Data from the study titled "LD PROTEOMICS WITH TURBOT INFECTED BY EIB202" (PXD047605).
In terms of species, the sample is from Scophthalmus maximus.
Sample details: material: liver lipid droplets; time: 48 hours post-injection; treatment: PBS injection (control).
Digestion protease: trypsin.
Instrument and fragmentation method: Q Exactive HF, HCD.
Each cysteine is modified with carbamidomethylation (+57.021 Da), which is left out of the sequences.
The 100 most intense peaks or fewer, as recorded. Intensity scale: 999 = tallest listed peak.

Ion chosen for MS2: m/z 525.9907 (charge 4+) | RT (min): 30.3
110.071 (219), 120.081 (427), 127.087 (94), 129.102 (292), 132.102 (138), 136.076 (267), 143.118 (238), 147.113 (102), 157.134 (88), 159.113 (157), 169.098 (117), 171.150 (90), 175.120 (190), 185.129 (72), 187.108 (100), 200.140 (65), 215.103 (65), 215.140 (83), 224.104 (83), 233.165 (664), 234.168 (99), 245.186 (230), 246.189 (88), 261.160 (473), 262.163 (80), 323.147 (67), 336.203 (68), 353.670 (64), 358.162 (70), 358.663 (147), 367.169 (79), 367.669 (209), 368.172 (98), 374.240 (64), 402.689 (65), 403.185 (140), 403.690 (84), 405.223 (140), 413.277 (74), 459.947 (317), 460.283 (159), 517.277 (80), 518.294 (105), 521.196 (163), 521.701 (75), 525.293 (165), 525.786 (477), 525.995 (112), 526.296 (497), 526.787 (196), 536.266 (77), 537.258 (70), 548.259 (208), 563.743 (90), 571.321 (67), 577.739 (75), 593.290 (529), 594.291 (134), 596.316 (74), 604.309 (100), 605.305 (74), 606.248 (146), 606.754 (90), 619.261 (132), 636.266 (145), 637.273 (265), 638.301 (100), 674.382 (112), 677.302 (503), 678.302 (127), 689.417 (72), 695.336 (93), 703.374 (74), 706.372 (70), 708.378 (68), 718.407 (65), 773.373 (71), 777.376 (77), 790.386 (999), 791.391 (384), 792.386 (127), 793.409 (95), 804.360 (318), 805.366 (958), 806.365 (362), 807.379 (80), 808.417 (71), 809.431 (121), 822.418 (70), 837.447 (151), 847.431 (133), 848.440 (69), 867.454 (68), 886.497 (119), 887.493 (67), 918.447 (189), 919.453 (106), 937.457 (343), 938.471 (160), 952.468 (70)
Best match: HHQM(ox)EM(ox)TGGLGPSIGMVMR
P(correct): 90%
PTMs: oxidation on M4 and oxidation on M6 | Monoisotopic mass: 2099.9373 Da | Precursor error: -1.7 ppm | Bond coverage: 10 of 18 | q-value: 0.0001 | Stretches of unproven order: H1-Q3, M4-G9, V17-M18
Peak annotations: 110.071: immonium H, 175.120: y1, 403.185: b3, 405.223: y3, 521.196: b9^2+, 521.701: b9^2+ isotope, 536.266: y4, 577.739: b10^2+, 593.290: y5, 594.291: y5 isotope, 606.248: b11^2+, 606.754: b11^2+ isotope, 706.372: y6, 793.409: y7